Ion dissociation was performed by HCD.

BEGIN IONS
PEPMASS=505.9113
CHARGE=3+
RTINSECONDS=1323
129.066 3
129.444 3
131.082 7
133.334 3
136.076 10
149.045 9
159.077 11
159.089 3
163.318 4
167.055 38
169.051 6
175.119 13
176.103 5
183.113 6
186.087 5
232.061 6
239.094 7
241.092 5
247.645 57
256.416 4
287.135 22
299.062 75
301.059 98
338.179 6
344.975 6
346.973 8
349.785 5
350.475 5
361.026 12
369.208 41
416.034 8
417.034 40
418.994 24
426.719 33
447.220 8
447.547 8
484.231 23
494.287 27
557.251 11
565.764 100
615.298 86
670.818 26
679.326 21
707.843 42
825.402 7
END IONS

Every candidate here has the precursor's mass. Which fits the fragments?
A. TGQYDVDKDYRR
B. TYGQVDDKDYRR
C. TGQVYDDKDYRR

Option C, TGQVYDDKDYRR. Tally of matched b and y ions: 10 for A, 7 for B and 12 for C.

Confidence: near certain, 99%
Peak identities: a2 131.082; Y immonium 136.076; b2 159.077; y1 175.119; internal GQ 186.087; y3^2 247.645; b3 287.135; y5^2 369.208; y6^2 426.719; y7^2 484.231; y3 494.287; y8-NH3^2 557.251; y8^2 565.764; y9^2 615.298; y10-NH3^2 670.818; y10^2 679.326; y11^2 707.843